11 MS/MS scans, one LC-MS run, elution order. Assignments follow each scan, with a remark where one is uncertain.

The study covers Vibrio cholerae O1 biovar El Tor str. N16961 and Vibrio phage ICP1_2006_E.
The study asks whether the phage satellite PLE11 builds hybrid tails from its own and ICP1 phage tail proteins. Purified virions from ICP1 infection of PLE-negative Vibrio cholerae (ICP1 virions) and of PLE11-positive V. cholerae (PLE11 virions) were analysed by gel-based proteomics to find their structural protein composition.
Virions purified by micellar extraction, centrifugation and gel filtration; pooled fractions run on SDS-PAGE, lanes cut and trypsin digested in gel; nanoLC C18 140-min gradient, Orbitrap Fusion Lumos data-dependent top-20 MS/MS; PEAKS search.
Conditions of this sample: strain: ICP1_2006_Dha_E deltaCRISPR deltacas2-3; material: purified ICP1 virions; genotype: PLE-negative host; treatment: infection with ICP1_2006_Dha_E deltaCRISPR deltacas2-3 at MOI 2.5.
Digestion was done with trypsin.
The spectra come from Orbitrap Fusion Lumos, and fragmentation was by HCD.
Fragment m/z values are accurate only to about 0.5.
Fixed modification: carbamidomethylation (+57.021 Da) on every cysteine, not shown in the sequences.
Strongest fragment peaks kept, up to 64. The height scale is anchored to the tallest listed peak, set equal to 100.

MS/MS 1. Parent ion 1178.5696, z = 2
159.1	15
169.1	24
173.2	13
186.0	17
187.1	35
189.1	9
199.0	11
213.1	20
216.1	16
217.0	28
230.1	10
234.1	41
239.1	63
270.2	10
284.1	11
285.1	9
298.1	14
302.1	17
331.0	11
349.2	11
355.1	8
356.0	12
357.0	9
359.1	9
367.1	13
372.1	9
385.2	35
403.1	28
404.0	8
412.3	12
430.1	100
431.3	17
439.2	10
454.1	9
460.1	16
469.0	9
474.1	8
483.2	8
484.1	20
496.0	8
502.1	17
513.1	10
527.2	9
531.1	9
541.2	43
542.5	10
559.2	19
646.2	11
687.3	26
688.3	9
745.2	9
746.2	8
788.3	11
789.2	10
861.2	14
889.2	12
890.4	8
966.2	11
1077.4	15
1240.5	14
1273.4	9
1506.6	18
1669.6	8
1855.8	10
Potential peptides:
  GQ(deam)DTVGQYSETNSVTTKEPVSK (0.90)
Calculated monoisotopic mass: 2355.1078 Da; Mass error: +7.2 ppm; Observed mass: 2355.125 Da; Residues the ladder does not order: G1-Q2, G6-Y8, S9-T15, K17-E18, P19-V20, S21-K22
Assignments: 234.1 is y2, 430.1 is y4, 788.3 is y7, 1506.6 is y14, 187.1 is b2, 302.1 is b3, 403.1 is b4, 502.1 is b5, 1669.6 is b16, 216.1 is y2-H2O, 217.0 is y2-NH3, 412.3 is y4-H2O, 169.1 is b2-H2O, 284.1 is b3-H2O, 385.2 is b4-H2O, 484.1 is b5-H2O, 159.1 is a2, 474.1 is a5, 531.1 is a6, 541.2 is b6-H2O or y5-H2O, 559.2 is b6 or y5, 687.3 is b7 or y6, 404.0 is b4 M+1, 431.3 is y4 M+1

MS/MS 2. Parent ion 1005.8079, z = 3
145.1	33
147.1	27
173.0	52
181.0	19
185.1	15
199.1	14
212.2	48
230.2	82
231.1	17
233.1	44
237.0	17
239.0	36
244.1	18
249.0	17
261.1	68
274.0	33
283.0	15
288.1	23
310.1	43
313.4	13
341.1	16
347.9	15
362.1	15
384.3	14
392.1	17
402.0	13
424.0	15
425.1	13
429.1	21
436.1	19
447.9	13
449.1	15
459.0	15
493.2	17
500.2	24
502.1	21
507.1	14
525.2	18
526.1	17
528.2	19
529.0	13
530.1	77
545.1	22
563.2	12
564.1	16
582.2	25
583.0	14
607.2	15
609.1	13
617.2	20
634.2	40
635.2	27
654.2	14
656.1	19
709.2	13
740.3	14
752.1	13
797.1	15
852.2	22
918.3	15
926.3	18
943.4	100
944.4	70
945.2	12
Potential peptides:
  TATKPYYTM(ox)EDVNN(deam)DKAIPTYSNAYK (0.25)
  TATKPYYTM(ox)EDVN(deam)NDKAIPTYSNAYK (0.20)
Observed mass: 3014.402 Da
Assignments (first sequence): 147.1 is y1, 310.1 is y2, 582.2 is y5, 943.4 is y8, 173.0 is b2, 274.0 is b3, 145.1 is a2, 944.4 is y8 M+1

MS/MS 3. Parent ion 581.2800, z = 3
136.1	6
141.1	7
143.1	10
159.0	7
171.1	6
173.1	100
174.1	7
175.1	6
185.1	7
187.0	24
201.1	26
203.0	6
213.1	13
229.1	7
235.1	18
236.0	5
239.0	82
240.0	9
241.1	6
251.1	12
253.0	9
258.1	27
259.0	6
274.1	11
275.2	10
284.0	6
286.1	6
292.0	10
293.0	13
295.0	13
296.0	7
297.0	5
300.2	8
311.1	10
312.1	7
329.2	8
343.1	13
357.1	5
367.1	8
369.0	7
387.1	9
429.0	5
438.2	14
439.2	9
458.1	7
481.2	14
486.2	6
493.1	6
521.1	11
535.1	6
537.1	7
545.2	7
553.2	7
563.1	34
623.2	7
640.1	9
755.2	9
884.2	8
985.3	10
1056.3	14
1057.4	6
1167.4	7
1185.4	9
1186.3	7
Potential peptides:
  SLADAVEATEN(deam)SDYKK (0.98)
Calculated monoisotopic mass: 1740.8054 Da; Mass error: +7.3 ppm; Observed mass: 1740.818 Da; Residues the ladder does not order: S1-L2, A3-D4, Y14-K16
Assignments: 438.2 is y3, 553.2 is y4, 640.1 is y5, 755.2 is y6, 884.2 is y7, 985.3 is y8, 493.1 is y8²⁺, 329.2 is y8³⁺, 1056.3 is y9, 1185.4 is y10, 201.1 is b2, 387.1 is b4, 458.1 is b5, 258.1 is y2-NH3, 623.2 is y5-NH3, 1167.4 is y10-H2O, 369.0 is b4-H2O, 173.1 is a2, 136.1 is Imm-Y, 1057.4 is y9 M+1, 1186.3 is y10 M+1

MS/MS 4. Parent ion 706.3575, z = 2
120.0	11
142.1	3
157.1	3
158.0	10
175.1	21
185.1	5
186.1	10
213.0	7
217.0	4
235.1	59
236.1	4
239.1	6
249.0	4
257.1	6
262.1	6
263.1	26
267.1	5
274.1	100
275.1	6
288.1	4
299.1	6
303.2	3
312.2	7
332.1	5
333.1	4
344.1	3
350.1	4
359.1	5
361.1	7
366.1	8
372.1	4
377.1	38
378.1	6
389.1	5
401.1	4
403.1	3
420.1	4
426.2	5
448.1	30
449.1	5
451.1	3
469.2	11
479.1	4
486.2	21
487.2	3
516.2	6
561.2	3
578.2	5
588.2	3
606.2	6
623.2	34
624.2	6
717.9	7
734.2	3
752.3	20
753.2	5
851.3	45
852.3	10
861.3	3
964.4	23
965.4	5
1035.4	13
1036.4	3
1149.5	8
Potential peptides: none found
Observed mass: 1410.700 Da

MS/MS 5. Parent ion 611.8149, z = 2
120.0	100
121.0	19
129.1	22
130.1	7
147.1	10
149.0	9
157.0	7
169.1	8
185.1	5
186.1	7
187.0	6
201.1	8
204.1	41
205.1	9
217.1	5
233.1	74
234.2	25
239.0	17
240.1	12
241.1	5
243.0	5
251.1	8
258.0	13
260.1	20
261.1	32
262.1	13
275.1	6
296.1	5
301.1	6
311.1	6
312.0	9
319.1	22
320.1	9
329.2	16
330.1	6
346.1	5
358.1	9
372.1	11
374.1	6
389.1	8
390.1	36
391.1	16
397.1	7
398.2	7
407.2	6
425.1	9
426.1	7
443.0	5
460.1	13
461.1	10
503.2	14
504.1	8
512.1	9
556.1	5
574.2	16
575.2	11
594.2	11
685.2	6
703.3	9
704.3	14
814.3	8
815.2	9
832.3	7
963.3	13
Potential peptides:
  FLMQEAIAN(deam)GK (0.99)
Calculated monoisotopic mass: 1221.6064 Da; Mass error: +7.3 ppm; Observed mass: 1221.615 Da; Residues the ladder does not order: F1-L2, M3-E5, A6-I7
Assignments: 147.1 is y1, 204.1 is y2, 319.1 is y3, 390.1 is y4, 574.2 is y6, 261.1 is b2, 129.1 is y1-H2O, 186.1 is y2-H2O, 301.1 is y3-H2O, 372.1 is y4-H2O, 685.2 is y7-H2O, 814.3 is y8-NH3, 243.0 is b2-H2O, 374.1 is b3-H2O, 233.1 is a2, 503.2 is b4-NH3 or y5, 703.3 is y7 or b6-NH3

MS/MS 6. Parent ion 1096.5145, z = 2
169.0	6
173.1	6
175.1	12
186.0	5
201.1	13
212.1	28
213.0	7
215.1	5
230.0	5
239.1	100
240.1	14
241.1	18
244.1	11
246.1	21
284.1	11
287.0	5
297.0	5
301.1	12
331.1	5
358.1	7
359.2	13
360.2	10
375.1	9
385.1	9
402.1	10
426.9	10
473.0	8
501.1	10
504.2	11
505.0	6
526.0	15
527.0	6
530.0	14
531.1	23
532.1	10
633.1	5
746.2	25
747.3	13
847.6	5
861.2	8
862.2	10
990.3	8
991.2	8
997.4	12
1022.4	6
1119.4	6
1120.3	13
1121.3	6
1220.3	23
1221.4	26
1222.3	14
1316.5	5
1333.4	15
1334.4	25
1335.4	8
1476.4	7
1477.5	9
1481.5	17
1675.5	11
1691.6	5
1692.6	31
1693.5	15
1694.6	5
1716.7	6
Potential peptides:
  VTGQN(deam)PNFLTEEDIEEEAR (0.45)
  VTGQ(deam)NPNFLTEEDIEEEAR (0.35)
  VTGQNPN(deam)FLTEEDIEEEAR (0.05)
Observed mass: 2191.014 Da
Assignments (first sequence): 175.1 is y1, 246.1 is y2, 375.1 is y3, 504.2 is y4, 633.1 is y5, 746.2 is y6, 861.2 is y7, 990.3 is y8, 1119.4 is y9, 1220.3 is y10, 1333.4 is y11, 1691.6 is y14, 201.1 is b2, 501.1 is b5, 1316.5 is y11-NH3, 173.1 is a2, 230.0 is a3, 473.0 is a5, 747.3 is y6 M+1

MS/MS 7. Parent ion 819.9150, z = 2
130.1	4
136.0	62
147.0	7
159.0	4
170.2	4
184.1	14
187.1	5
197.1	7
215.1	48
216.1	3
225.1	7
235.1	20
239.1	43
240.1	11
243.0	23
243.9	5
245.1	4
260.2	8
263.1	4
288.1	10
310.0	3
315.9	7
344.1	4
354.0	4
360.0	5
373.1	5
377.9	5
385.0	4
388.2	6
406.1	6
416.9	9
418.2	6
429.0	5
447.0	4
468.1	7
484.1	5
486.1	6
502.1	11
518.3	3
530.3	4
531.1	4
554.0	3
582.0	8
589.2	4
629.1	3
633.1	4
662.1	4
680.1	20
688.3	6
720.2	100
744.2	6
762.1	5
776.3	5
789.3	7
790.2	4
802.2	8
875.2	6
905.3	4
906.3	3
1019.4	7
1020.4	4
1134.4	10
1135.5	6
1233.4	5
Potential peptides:
  ELYVDSE(me)TGEELIK (0.85)
Calculated monoisotopic mass: 1637.8036 Da; Mass error: +7.2 ppm; Observed mass: 1637.815 Da; Residues the ladder does not order: E1-L2, S6-E7, G9-E10
Assignments: 147.0 is y1, 260.2 is y2, 373.1 is y3, 502.1 is y4, 688.3 is y6, 789.3 is y7, 1019.4 is y9, 1134.4 is y10, 243.0 is b2, 406.1 is b3, 225.1 is b2-H2O, 388.2 is b3-H2O, 215.1 is a2, 136.0 is Imm-Y, 790.2 is y7 M+1, 1020.4 is y9 M+1, 1135.5 is y10 M+1

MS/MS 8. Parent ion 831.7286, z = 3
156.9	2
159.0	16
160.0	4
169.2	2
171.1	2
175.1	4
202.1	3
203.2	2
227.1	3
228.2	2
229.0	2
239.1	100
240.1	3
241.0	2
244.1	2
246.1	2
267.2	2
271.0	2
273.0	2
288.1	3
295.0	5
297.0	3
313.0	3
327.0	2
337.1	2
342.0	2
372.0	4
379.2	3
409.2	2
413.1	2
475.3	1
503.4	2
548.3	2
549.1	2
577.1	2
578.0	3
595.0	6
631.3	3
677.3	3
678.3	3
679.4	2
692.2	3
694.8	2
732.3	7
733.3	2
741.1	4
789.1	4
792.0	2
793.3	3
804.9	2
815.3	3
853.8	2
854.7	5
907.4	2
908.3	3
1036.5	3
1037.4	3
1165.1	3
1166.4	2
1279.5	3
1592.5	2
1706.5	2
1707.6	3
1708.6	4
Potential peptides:
  ANWSNITPENSN(deam)EKDDEFIIR (0.60)
  ANWSNITPEN(deam)SNEKDDEFIIR (0.20)
Observed mass: 2492.164 Da
Assignments (first sequence): 175.1 is y1, 288.1 is y2, 548.3 is y4, 677.3 is y5, 907.4 is y7, 1279.5 is y10, 1706.5 is y14, 853.8 is y14²⁺, 372.0 is b3, 156.9 is y1-H2O, 631.3 is y10-H2O²⁺, 159.0 is Imm-W, 1707.6 is y14 M+1

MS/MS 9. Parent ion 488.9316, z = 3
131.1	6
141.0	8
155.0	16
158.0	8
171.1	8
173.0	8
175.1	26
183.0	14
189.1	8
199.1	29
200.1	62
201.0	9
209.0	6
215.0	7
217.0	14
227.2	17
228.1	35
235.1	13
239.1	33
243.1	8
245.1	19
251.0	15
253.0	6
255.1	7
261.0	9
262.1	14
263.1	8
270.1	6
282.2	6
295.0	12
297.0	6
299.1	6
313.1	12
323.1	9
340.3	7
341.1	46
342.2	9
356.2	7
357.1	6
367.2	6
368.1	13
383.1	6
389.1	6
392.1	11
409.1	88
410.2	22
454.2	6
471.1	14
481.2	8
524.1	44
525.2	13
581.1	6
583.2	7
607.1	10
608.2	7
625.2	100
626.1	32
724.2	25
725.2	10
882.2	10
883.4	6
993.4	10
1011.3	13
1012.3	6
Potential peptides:
  NLLIQ(deam)SAVTDFSR (0.95)
Calculated monoisotopic mass: 1463.7620 Da; Mass error: +7.5 ppm; Observed mass: 1463.773 Da; Residues the ladder does not order: N1-L2, S6-A7
Assignments: 175.1 is y1, 262.1 is y2, 409.1 is y3, 524.1 is y4, 625.2 is y5, 724.2 is y6, 882.2 is y8, 1011.3 is y9, 228.1 is b2, 341.1 is b3, 454.2 is b4, 583.2 is b5, 471.1 is b9²⁺, 158.0 is y1-NH3, 245.1 is y2-NH3, 392.1 is y3-NH3, 607.1 is y5-H2O, 389.1 is y7-H2O²⁺, 993.4 is y9-H2O, 323.1 is b3-H2O, 200.1 is a2, 313.1 is y5²⁺ or a3, 410.2 is y3 M+1, 525.2 is y4 M+1, 626.1 is y5 M+1, 725.2 is y6 M+1, 883.4 is y8 M+1, 1012.3 is y9 M+1

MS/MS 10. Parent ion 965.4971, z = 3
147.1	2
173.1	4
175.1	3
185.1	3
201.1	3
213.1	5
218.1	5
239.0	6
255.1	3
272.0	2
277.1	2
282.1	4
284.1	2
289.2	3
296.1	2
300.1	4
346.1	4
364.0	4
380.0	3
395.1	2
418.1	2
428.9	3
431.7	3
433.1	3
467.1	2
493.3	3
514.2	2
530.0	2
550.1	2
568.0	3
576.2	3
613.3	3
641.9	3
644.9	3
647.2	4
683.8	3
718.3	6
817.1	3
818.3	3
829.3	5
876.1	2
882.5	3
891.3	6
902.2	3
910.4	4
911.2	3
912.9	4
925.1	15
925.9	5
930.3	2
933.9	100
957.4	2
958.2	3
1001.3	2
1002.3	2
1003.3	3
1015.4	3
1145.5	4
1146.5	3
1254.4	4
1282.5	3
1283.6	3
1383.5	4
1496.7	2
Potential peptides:
  LSM(diox)ESVLVTVTATM(ox)THGSALVAAGTEAAK (0.90)
Calculated monoisotopic mass: 2893.4413 Da; Mass error: +9.7 ppm; Observed mass: 2893.469 Da; Residues the ladder does not order: L1-M3, E4-V8, T9-T15, G17-V21, G24-T25
Assignments: 147.1 is y1, 218.1 is y2, 289.2 is y3, 418.1 is y4, 576.2 is y6, 647.2 is y7, 718.3 is y8, 1145.5 is y13, 1282.5 is y14, 641.9 is y14²⁺, 364.0 is b3, 891.3 is b8, 272.0 is y3-NH3, 346.1 is b3-H2O, 173.1 is a2, 1146.5 is y13 M+1, 1283.6 is y14 M+1

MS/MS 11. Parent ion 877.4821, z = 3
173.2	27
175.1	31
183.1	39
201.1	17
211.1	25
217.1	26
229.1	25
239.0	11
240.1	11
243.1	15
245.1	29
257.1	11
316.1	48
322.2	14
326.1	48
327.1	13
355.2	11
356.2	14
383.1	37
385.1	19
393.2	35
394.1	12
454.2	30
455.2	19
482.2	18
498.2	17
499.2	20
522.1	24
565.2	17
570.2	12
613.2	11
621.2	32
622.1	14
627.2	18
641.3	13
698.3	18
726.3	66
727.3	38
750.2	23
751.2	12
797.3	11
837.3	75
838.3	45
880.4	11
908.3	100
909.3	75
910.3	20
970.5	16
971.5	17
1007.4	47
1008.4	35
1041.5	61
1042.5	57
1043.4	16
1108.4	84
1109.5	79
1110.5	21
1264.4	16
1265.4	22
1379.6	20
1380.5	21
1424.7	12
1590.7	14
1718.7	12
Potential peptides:
  KE(me)IIEVPFAPLDGVTVASEVEAFR (0.65)
  KEIIE(me)VPFAPLDGVTVASEVEAFR (0.15)
Observed mass: 2629.424 Da
Assignments (first sequence): 175.1 is y1, 322.2 is y2, 393.2 is y3, 522.1 is y4, 621.2 is y5, 750.2 is y6, 837.3 is y7, 908.3 is y8, 1007.4 is y9, 1108.4 is y10, 1264.4 is y12, 1379.6 is y13, 385.1 is b3, 498.2 is b4, 627.2 is b5, 726.3 is b6, 970.5 is b8, 1041.5 is b9, 570.2 is b10²⁺, 698.3 is a6, 394.1 is y3 M+1, 622.1 is y5 M+1, 727.3 is b6 M+1, 751.2 is y6 M+1, 838.3 is y7 M+1, 909.3 is y8 M+1, 1008.4 is y9 M+1, 1380.5 is y13 M+1